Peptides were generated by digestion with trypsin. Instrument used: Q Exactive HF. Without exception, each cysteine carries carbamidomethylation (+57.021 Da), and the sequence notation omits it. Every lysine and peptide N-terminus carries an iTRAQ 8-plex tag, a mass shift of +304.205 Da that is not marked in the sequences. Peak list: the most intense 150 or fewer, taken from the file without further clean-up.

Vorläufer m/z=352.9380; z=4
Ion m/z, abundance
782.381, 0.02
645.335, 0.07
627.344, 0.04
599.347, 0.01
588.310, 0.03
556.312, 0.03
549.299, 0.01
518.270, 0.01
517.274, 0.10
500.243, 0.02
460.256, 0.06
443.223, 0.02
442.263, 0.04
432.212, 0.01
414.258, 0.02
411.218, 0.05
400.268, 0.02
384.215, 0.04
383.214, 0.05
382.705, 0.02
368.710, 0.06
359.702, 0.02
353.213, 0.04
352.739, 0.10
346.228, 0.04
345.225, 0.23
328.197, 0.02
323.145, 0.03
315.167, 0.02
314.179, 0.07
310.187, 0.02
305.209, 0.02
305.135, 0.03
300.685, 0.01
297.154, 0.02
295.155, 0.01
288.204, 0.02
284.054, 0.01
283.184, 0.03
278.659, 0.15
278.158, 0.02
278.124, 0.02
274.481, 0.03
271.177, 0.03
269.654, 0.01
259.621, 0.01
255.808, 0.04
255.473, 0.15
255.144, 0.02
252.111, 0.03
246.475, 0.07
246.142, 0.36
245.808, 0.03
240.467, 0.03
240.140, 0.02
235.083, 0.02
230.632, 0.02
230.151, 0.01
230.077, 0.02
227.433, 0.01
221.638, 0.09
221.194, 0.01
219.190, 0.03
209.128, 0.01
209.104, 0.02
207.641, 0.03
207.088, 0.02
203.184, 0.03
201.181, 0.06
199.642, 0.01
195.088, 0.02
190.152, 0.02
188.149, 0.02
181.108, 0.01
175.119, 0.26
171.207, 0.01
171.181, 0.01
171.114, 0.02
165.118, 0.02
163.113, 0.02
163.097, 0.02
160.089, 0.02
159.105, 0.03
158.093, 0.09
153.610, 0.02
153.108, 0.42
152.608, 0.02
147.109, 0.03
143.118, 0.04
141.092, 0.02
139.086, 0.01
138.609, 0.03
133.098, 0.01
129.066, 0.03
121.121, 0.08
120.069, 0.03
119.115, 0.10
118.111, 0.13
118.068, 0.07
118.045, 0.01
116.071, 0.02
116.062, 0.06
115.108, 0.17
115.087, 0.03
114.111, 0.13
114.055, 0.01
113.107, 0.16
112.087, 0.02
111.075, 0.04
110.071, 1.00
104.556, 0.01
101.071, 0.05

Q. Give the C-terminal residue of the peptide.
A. Residue: arginine (R).

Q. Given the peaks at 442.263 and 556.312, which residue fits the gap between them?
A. The gap equals 114.049 and corresponds to asparagine (N), which has a residue mass of 114.043.

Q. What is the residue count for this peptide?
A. Number of residues: 11.

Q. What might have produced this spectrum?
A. HNAHGAGN[Deamidated]GLR
Est. probability: 99%

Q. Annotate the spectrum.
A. 101.07 -> internal GA-CO, 110.07 -> H immonium, 111.08 -> H immonium iso1, 112.09 -> R-NH3 immonium, 113.11 -> reporter ion, 114.11 -> reporter ion, 115.11 -> reporter ion, 118.11 -> reporter ion, 119.12 -> reporter ion, 121.12 -> reporter ion, 129.07 -> internal GA, 143.12 -> internal GL-CO, 158.09 -> y1-NH3, 171.11 -> internal GL, 175.12 -> y1, 181.11 -> internal AH-CO, 195.09 -> internal HG, 209.10 -> internal AH, 221.64 -> b1^2, 230.08 -> internal GN[Deamidated]G, 230.63 -> y4^2, 255.47 -> b4^3, 255.81 -> b4^3 iso1, 269.65 -> b2-H2O^2, 271.18 -> y2-NH3, 274.48 -> b5^3, 278.66 -> b2^2, 288.20 -> y2, 305.21 -> cleaved tag, 314.18 -> b3^2, 323.15 -> internal NAH, 328.20 -> y3-NH3, 345.23 -> y3, 346.23 -> y3 iso1, 382.71 -> b4^2, 411.22 -> b5^2, 442.26 -> b1, 443.22 -> y4-NH3, 460.26 -> y4, 500.24 -> y5-NH3, 517.27 -> y5, 556.31 -> b2, 588.31 -> y6, 599.35 -> a3, 627.34 -> b3, 645.34 -> y7, 782.38 -> y8

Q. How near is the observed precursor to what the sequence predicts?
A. Expected m/z 352.9391; deviation -3.2 ppm.